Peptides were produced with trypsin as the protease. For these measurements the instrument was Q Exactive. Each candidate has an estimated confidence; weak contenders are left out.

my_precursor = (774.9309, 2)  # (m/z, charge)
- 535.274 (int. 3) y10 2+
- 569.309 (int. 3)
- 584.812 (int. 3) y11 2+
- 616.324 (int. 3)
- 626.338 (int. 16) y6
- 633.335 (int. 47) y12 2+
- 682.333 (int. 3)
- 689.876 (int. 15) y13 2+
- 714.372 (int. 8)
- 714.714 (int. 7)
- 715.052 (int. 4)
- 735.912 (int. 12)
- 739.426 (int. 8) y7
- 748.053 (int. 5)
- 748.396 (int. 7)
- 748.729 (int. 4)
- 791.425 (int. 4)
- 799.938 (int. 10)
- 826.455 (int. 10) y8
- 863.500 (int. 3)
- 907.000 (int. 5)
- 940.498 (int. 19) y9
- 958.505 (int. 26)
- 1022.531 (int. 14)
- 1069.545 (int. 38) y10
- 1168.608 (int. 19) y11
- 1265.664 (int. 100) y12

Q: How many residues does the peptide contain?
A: 15 residues long.

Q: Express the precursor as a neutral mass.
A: Neutral mass: 1547.847 Da; formula: (m/z − 1.00728) × 2.

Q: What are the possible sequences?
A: AVLPVENSLGGSIHR (firm)

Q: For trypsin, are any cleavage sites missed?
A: None present.

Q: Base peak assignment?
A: The ion y12 gives the peak at m/z 1265.664; it corresponds to the last 12 residues (PVENSLGGSIHR), charge 1+.